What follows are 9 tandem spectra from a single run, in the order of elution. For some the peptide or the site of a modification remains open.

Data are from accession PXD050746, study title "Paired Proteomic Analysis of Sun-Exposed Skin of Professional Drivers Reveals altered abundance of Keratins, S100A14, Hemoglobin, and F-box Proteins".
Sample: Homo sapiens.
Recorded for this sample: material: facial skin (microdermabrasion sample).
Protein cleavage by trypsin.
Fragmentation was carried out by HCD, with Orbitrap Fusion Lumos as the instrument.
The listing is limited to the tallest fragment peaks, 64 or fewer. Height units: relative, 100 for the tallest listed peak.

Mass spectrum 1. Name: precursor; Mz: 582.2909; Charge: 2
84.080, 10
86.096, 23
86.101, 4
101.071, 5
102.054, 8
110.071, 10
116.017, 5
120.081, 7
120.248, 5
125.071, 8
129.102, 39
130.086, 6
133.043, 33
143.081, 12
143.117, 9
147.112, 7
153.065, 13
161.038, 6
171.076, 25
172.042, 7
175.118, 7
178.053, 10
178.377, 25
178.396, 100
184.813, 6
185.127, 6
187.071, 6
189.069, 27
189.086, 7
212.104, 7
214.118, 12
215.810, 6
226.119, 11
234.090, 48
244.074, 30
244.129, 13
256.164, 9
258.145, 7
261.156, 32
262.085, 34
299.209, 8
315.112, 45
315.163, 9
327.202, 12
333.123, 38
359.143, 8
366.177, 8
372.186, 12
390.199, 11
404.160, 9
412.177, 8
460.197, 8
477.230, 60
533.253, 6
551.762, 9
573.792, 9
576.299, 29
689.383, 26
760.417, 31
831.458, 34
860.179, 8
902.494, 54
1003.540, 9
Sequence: C[Carbamidomethyl]TAAALVSENK 99%
PTMs: carbamidomethylation on C1
Precursor mass error: +1.7 ppm
Matched intensity: 63%
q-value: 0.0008
Source protein: Histidine ammonia-lyase (HAL, P42357)
Organism: Homo sapiens
Measured neutral mass: 1162.567 Da
Stretches of unproven order: none
Peaks accounted for: 84.080 -> immonium K-NH3, 86.096 -> immonium L/I, 102.054 -> immonium E, 129.102 -> y1-H2O, 130.086 -> y1-NH3, 133.043 -> a1, 143.081 -> internal-AA, 147.112 -> y1, 185.127 -> internal-AL, 214.118 -> internal-AAA, 234.090 -> a2, 244.074 -> b2-H2O, 244.129 -> y2-NH3, 256.164 -> internal-AAL, 261.156 -> y2, 262.085 -> b2, 315.112 -> b3-H2O, 327.202 -> internal-AAAL, 333.123 -> b3, 372.186 -> y3-H2O, 390.199 -> y3, 404.160 -> b4, 477.230 -> y4, 576.299 -> y5, 689.383 -> y6, 760.417 -> y7, 831.458 -> y8, 902.494 -> y9, 1003.540 -> y10

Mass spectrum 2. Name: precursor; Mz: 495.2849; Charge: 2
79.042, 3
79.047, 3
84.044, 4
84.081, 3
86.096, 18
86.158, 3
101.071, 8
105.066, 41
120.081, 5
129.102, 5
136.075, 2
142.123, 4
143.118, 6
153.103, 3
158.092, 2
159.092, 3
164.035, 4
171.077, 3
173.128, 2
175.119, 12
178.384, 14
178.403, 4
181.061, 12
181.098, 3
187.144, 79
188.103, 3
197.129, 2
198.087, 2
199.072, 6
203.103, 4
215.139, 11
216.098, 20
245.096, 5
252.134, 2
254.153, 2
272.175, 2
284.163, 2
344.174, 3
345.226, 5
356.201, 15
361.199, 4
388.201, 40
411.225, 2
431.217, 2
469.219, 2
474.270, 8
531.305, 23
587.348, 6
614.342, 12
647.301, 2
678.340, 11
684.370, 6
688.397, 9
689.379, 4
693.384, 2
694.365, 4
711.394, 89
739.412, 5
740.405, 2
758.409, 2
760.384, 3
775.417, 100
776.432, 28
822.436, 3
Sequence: TISTLEAVR 99%
PTMs: none
Precursor mass error: -0.1 ppm
Matched intensity: 38%
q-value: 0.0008
Source protein: Protein CREG1 (CREG1, O75629)
Organism: Homo sapiens
Measured neutral mass: 988.555 Da
Stretches of unproven order: T1-I2, A7-V8
Peaks accounted for: 84.044 -> immonium E-H2O, 86.096 -> immonium L/I, 158.092 -> y1-NH3, 175.119 -> y1, 187.144 -> a2, 197.129 -> b2-H2O, 215.139 -> b2, 284.163 -> b3-H2O, 345.226 -> y3, 431.217 -> internal-STLE, 474.270 -> y4, 587.348 -> y5, 688.397 -> y6, 758.409 -> y7-NH3, 775.417 -> y7

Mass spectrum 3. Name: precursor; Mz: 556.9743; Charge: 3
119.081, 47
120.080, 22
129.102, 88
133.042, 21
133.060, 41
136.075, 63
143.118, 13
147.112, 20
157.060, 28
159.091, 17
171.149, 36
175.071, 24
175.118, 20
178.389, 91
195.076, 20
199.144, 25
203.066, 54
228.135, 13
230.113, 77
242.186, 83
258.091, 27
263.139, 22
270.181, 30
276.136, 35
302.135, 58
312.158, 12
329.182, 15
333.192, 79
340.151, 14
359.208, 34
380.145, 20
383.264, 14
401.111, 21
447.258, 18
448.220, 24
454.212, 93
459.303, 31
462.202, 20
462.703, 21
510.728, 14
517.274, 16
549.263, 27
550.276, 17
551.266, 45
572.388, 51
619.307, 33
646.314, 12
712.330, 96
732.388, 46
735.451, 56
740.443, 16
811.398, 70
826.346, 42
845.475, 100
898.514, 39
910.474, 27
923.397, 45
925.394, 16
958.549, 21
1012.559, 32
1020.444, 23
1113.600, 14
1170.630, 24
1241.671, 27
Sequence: TQVVAGTNYYIK[Carbamidomethyl]VR 75%
Measured neutral mass: 1667.901 Da
Peaks accounted for: 136.075 -> immonium Y, 175.118 -> y1, 228.135 -> internal-VAG, 230.113 -> b2, 270.181 -> internal-VVA, 312.158 -> b3-NH3, 329.182 -> b3, 459.303 -> y3, 572.388 -> y4, 735.451 -> y5, 898.514 -> y6, 1012.559 -> y7, 1113.600 -> y8, 1170.630 -> y9, 1241.671 -> y10

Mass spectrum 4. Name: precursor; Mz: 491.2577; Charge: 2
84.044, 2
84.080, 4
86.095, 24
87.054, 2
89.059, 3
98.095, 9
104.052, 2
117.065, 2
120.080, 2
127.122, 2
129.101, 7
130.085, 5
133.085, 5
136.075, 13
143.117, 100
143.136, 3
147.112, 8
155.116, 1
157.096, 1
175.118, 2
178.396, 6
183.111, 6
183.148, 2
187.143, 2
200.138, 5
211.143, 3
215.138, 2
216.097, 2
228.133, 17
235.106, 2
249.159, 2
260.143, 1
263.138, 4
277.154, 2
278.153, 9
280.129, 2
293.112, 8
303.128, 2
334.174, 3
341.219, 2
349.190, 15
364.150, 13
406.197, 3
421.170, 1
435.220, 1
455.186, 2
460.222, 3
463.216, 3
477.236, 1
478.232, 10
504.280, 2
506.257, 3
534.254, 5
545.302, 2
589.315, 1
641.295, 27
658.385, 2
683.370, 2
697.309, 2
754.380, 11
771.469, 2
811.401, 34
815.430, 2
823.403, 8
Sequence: [Carbamidomethyl]-LGIYEAMK 85%
PTMs: carbamidomethylation on the N-terminus
Precursor mass error: +0.8 ppm
Matched intensity: 77%
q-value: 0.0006
Source protein: Desmoplakin (DSP, P15924)
Organism: Homo sapiens
Measured neutral mass: 980.501 Da
Stretches of unproven order: none
Peaks accounted for: 84.044 -> immonium E-H2O, 84.080 -> immonium K-NH3, 86.095 -> immonium L/I, 104.052 -> immonium M, 129.101 -> y1-H2O, 130.085 -> y1-NH3, 136.075 -> immonium Y, 143.117 -> a1, 147.112 -> y1, 200.138 -> a2, 228.133 -> b2, 249.159 -> internal-IY-CO, 260.143 -> y2-H2O, 277.154 -> internal-IY, 278.153 -> y2, 293.112 -> internal-YE, 334.174 -> internal-GIY, 341.219 -> b3, 349.190 -> y3, 364.150 -> internal-YEA, 406.197 -> internal-IYE, 460.222 -> y4-H2O, 463.216 -> internal-GIYE, 477.236 -> internal-IYEA, 478.232 -> y4, 504.280 -> b4, 641.295 -> y5, 754.380 -> y6, 811.401 -> y7

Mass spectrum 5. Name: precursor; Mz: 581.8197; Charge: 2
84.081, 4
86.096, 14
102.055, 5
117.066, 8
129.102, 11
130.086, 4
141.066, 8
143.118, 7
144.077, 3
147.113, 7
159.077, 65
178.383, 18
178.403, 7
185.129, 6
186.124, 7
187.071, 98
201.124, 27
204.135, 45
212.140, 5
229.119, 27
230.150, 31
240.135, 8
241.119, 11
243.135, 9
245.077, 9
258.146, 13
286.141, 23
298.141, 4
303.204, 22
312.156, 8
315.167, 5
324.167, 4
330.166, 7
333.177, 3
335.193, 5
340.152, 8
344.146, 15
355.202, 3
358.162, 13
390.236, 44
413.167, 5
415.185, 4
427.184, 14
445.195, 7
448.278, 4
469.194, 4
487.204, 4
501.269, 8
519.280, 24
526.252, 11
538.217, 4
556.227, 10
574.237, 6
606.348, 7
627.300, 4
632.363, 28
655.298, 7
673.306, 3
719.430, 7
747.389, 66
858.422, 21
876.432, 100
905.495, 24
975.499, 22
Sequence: [Carbamidomethyl]-SLGEISALTSK 25%
Measured neutral mass: 1161.625 Da
Peaks accounted for: 84.081 -> immonium K-NH3, 86.096 -> immonium L/I, 102.055 -> immonium E, 117.066 -> a1, 129.102 -> y1-H2O, 130.086 -> y1-NH3, 147.113 -> y1, 230.150 -> a2, 240.135 -> b2-H2O, 258.146 -> b2, 315.167 -> b3, 335.193 -> y3, 448.278 -> y4, 606.348 -> y6, 719.430 -> y7, 905.495 -> y9

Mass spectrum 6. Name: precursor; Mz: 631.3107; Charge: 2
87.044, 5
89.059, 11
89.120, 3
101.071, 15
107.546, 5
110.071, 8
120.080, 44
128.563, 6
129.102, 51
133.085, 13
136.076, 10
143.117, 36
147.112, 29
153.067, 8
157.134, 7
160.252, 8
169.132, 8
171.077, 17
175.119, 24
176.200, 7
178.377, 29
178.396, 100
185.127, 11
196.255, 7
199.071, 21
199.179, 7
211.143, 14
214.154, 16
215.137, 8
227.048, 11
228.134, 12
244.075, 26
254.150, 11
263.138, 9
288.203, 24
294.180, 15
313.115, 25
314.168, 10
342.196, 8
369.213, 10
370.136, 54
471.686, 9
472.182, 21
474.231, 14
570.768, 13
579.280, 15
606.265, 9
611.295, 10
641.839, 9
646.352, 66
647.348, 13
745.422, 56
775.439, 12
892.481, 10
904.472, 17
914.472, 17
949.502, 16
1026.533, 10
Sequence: [Delta:H(2)C(2)]-DGNGFVSAAELR 85%
PTMs: an acetaldehyde adduct on the N-terminus
Precursor mass error: -2.4 ppm
Matched intensity: 35%
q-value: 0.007
Source protein: Calmodulin-like protein 3 (CALML3, P27482)
Organism: Homo sapiens
Measured neutral mass: 1260.607 Da
Stretches of unproven order: D1-G2, S7-E10
Peaks accounted for: 120.080 -> immonium F, 171.077 -> a2, 175.119 -> y1, 199.071 -> b2, 288.203 -> y2, 313.115 -> b3, 314.168 -> internal-AEL, 370.136 -> b4, 646.352 -> y6, 745.422 -> y7, 892.481 -> y8, 949.502 -> y9

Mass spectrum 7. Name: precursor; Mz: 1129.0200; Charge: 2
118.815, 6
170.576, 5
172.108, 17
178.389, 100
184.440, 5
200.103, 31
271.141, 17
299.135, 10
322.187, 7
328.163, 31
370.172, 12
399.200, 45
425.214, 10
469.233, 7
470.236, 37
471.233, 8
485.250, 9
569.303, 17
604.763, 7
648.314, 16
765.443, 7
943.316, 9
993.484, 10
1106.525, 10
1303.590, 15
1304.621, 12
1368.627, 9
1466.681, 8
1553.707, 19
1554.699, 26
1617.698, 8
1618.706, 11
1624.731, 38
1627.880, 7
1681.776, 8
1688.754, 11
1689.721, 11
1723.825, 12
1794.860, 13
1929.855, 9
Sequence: [Carbamidomethyl]-AAQAAVASYNM[Oxidation]GSNSIYYFR 75%
Measured neutral mass: 2256.025 Da
Peaks accounted for: 172.108 -> a2, 200.103 -> b2, 271.141 -> internal-AQA, 322.187 -> y2, 328.163 -> b3, 399.200 -> b4, 470.236 -> b5, 485.250 -> y3, 569.303 -> b6, 648.314 -> y4, 1106.525 -> y9, 1553.707 -> y13-CH4SO, 1554.699 -> y13-CH4SO M+1, 1617.698 -> y13, 1618.706 -> y13 M+1, 1624.731 -> y14-CH4SO, 1688.754 -> y14, 1929.855 -> y17

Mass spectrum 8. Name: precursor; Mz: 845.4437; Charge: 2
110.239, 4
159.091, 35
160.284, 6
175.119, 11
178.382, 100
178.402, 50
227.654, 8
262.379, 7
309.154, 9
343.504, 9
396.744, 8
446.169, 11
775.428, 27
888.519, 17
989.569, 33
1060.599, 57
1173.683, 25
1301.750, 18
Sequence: SDWGALATISTLEAVR 99%
PTMs: none
Precursor mass error: -0.3 ppm
Matched intensity: 54%
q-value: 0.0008
Source protein: Protein CREG1 (CREG1, O75629)
Organism: Homo sapiens
Measured neutral mass: 1688.873 Da
Stretches of unproven order: S1-W3, S10-V15
Peaks accounted for: 159.091 -> immonium W, 175.119 -> y1, 446.169 -> b4, 775.428 -> y7, 888.519 -> y8, 989.569 -> y9, 1060.599 -> y10, 1173.683 -> y11, 1301.750 -> y13

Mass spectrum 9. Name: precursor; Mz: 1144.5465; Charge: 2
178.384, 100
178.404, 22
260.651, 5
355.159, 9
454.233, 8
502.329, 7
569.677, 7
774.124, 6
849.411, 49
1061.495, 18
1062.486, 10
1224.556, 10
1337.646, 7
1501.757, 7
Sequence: DAVSVVDTYLYPDPEDVFSR at M+1 60%
Measured neutral mass: 2287.078 Da (M+1 peak)
Peaks accounted for: 355.159 -> b4-H2O, 454.233 -> b5-H2O, 849.411 -> y7, 1061.495 -> y9, 1224.556 -> y10, 1337.646 -> y11